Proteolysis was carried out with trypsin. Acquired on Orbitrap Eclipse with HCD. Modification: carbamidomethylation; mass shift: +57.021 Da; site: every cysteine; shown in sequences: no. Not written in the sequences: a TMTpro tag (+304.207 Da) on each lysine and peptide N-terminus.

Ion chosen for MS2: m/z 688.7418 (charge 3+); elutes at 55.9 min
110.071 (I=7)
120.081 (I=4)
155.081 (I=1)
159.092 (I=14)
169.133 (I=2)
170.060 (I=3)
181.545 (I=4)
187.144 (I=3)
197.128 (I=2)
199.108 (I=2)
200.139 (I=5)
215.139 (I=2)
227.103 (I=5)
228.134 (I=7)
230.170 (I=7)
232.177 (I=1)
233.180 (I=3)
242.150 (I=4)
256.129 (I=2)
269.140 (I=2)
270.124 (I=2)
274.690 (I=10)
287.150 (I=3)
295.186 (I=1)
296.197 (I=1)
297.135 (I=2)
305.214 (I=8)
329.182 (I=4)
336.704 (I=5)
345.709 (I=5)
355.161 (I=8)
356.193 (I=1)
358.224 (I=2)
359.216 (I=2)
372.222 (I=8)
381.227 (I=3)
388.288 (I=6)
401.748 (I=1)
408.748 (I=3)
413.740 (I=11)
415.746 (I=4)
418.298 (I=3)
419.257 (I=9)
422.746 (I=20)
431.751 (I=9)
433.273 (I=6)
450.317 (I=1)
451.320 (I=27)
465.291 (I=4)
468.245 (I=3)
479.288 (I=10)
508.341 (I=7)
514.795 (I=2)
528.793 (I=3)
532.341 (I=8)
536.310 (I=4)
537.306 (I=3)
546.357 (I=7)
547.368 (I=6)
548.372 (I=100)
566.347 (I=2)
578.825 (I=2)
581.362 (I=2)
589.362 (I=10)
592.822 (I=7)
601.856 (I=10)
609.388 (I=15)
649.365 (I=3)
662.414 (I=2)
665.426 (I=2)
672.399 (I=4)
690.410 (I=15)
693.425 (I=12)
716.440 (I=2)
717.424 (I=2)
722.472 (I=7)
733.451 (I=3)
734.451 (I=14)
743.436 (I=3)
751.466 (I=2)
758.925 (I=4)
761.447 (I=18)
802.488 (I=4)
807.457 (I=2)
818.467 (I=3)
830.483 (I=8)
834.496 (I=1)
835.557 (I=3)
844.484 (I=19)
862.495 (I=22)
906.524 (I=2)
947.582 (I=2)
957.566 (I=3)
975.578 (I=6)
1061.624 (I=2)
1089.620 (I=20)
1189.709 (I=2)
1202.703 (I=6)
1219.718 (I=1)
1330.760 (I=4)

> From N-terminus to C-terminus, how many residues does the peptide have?
13 amino acid residues.

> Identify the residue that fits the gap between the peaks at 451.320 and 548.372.
They sit 97.052 apart, and that matches proline (P) (residue mass 97.053).

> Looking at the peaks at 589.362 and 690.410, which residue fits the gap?
The separation is 101.048, consistent with threonine (T) at residue mass 101.048.

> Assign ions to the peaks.
159.092  imm W
187.144  TL-28 internal
197.128  TL-18 internal
200.139  LN-28 internal
215.139  TL internal
228.134  LN internal
242.150  IQ internal
274.690  y2^2+
305.214  intact tag
329.182  TLN internal
356.193  NIQ internal
359.216  y3-17^2+
419.257  b1
451.320  y1
532.341  b2
548.372  y2
589.362  b3
662.414  a4
672.399  b4-18
690.410  b4
716.440  y3-18
717.424  y3-17
733.451  a5
734.451  y3
743.436  b5-18
761.447  b5
834.496  a6
844.484  b6-18
862.495  b6
947.582  a7
957.566  b7-18
975.578  b7
1061.624  a8
1089.620  b8
1202.703  b9
1330.760  b10

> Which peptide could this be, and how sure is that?
NLGTATLNIQWPK (secure)

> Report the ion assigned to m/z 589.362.
The ion b3 accounts for m/z 589.362: the first 3 residues (NLG), charge 1+.

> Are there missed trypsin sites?
No missed sites.